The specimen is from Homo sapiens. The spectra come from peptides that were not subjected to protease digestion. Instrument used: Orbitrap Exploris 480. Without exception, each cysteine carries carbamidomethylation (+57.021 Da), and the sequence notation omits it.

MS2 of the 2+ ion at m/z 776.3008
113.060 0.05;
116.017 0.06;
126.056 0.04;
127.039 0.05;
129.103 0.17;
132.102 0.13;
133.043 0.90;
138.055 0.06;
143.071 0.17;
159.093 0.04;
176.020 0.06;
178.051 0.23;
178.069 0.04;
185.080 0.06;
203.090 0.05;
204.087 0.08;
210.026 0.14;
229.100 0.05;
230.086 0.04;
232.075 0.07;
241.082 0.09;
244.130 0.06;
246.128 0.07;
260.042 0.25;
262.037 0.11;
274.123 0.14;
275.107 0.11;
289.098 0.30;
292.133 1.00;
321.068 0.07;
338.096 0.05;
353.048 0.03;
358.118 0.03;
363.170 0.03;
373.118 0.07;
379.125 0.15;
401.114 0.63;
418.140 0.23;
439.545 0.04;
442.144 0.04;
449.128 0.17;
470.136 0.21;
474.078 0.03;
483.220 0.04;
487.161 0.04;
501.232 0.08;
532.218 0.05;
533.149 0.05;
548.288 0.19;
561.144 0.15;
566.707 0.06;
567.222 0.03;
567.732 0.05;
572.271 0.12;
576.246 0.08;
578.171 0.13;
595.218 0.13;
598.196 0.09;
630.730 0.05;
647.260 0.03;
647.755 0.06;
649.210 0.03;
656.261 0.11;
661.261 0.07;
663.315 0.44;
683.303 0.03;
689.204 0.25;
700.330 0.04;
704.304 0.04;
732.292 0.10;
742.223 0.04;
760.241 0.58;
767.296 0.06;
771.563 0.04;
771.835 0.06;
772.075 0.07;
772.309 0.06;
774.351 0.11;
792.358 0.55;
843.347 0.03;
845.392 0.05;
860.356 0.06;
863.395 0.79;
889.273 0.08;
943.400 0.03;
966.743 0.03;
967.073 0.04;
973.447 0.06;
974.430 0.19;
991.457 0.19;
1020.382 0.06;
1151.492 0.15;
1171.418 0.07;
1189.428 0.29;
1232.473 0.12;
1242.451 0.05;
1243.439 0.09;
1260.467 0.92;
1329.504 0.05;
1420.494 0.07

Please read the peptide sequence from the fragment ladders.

A precursor at m/z 776.3008 with charge 2+ means a neutral mass of 1550.587 Da.

y-ion series, C-terminus onward, starting at 19.018 (water plus a proton):
y1 132.102: +113.084 = L/I
y2 292.133: +160.031 = C(+57.02)
y3 363.170: +71.037 = A
y5 548.288: +185.118 = a gap that fits G + K (order open)
y6 663.315: +115.027 = D
y7 792.358: +129.043 = E
y8 863.395: +71.037 = A
y9 991.457: +128.062 = Q
y10 1151.492: +160.035 = C(+57.02)
What is left from the last y ion to MH+: 400.10 = residues left unassigned

The b ladder begins at 1.007 (a proton) and is read from the N-terminus:
b(n) 241.082: +240.075 = residues left unassigned
b(n) 401.114: +160.032 = C(+57.02)
b(n) 561.144: +160.030 = C(+57.02)
b(n) 689.204: +128.060 = Q
b(n) 760.241: +71.037 = A
b(n) 1189.428: +429.187 = residues left unassigned
b(n) 1260.467: +71.039 = A
b(n) 1420.494: +160.027 = C(+57.02)
Difference between MH+ less water and the last b ion: 113.09 = L/I

These singly charged ions give only part of the sequence: <gap 240.075>CCQAED<gap 185.118>ACL. Any L could be I.

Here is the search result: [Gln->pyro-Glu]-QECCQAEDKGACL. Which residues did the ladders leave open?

Gap 240.075 -> [Gln->pyro-Glu]-QE (240.075)
Gap 185.118 -> KG (185.116)
Peptide mass: 1550.580 Da (calculated).

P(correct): 99%
Peak identities:
- y1, 132.102
- y2, 292.133
- y3, 363.170
- y5, 548.288
- y6, 663.315
- y7, 792.358
- y8, 863.395
- y9, 991.457
- y10, 1151.492
- y10(2+), 576.246
- y11(2+), 656.261
- b2, 241.082
- b3, 401.114
- b4, 561.144
- b5, 689.204
- b6, 760.241
- b9(2+), 566.707
- b10, 1189.428
- b10(2+), 595.218
- b11, 1260.467
- b11(2+), 630.730
- b12, 1420.494
- y2-H2O, 274.123
- y7-H2O, 774.351
- y8-H2O, 845.392
- y9-H2O, 973.447
- y9-NH3, 974.430
- y10-NH3(2+), 567.732
- y11-H2O(2+), 647.260
- b10-H2O, 1171.418
- b11-H2O, 1242.451
- b11-NH3, 1243.439
- a3, 373.118
- a4, 533.149
- a11, 1232.473
- p-H2O(2+), 767.296
- internal-AC, 232.075
- internal-DK, 244.130
- internal-CQ, 289.098
- internal-CC, 321.068
- internal-CCQ, 449.128
- internal-ECCQ, 578.171
- imm(C(cam)), 133.043